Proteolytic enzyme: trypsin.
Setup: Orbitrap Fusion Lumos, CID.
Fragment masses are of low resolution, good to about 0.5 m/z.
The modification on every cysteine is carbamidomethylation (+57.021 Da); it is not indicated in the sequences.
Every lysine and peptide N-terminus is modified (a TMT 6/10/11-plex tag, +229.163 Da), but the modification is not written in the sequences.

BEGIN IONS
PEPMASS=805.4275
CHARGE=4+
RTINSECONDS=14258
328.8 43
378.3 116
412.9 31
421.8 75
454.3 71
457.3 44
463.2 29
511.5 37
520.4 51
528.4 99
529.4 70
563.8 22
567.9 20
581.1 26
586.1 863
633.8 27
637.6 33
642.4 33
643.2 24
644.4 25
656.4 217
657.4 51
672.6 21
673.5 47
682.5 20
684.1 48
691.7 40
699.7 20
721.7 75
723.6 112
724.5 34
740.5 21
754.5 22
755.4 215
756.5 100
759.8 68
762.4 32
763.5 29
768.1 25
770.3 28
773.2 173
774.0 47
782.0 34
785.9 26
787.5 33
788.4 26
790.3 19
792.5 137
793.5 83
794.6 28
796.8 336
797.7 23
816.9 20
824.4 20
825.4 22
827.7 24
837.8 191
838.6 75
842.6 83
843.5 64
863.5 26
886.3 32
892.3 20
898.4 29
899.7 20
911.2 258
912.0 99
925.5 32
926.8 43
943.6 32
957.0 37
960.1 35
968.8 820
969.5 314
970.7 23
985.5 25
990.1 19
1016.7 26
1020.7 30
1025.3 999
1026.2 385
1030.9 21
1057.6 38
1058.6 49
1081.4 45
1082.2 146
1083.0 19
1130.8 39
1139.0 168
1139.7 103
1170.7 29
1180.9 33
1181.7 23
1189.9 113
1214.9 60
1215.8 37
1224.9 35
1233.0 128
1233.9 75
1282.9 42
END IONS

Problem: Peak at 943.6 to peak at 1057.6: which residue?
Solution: The gap amounts to 114.0; the matching residue is asparagine (N) at residue mass 114.0.

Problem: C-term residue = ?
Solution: R, that is, arginine.

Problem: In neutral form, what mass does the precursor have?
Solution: Take the m/z, subtract 1.00728, multiply what remains by 4, and you get 3217.681 Da.

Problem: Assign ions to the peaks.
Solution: y12++ 723.6; y13++ +V 773.2; y15++ +FE 911.2; y16++ +D 968.8; y17++ +L 1025.3; y19++ +NL 1139.0; y21++ +ST 1233.0; b2+ +NL 457.3; b3+ +A 528.4; b4+ +Q 656.4; b5+ +V 755.4; b5++ 378.3; b6+ +S 842.6; b7+ +T 943.6; b8+ +N 1057.6; b9+ +L 1170.7; b9++ 586.1; y14++ or b13++ 837.8; b4+ isotope 657.4; b5+ isotope 756.5

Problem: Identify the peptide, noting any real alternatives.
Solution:
* NLAQVSTNLLDFEVTALHTVYEEARR: firm

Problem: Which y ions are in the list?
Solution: y12, y13, y15, y16, y17, y19 and y21.